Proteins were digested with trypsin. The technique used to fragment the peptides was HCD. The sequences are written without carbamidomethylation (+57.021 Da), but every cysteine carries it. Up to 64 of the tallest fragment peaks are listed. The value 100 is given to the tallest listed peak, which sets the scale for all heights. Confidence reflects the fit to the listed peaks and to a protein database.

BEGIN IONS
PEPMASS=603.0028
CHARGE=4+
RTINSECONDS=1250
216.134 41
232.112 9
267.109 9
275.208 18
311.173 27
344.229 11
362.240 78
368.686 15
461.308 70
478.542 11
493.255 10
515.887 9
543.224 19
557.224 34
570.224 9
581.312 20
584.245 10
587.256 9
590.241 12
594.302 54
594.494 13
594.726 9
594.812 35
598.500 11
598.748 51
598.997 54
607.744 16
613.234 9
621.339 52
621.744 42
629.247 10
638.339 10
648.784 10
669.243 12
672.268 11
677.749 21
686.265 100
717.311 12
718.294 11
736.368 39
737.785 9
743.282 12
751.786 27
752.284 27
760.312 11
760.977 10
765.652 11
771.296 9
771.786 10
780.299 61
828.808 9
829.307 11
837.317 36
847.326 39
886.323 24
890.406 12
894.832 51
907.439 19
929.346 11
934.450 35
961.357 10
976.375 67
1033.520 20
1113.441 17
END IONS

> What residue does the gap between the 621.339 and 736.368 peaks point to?
The spacing comes out at 115.029. That corresponds to aspartate (D), residue mass 115.027.

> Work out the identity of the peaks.
275.208 (y2 +KK), 362.240 (y3 +S), 461.308 (y4 +V), 621.339 (y5 +C), 311.173 (y5^2), 736.368 (y6 +D), 368.686 (y6^2), 907.439 (y8 +GN), 648.784 (y11^2 +EEM), 717.311 (y12^2 +H), 478.542 (y12^3), 765.652 (y19^3), 587.256 (b5), 718.294 (b6 +M), 976.375 (b8 +EE), 1113.441 (b9 +H), 557.224 (b9^2), 621.744 (b10^2 +E), 686.265 (b11^2 +E), 751.786 (b12^2 +M), 780.299 (b13^2 +G), 837.317 (b14^2 +N), 894.832 (b15^2 +D), 344.229 (y3-18), 890.406 (y8-17), 570.224 (b5-17), 613.234 (b10-17^2), 677.749 (b11-17^2), 771.296 (b13-18^2), 771.786 (b13-17^2), 828.808 (b14-17^2), 886.323 (b15-17^2), 598.500 (precursor-18^4), 598.748 (precursor-17^4), 216.134 (SK internal), 267.109 (EH internal), 598.997 (precursor-17^4 M+1), 752.284 (b12^2 M+1), 829.307 (b14-17^2 M+1)

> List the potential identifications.
- NSDRNMEEHEEMGNDCVSKK (99%)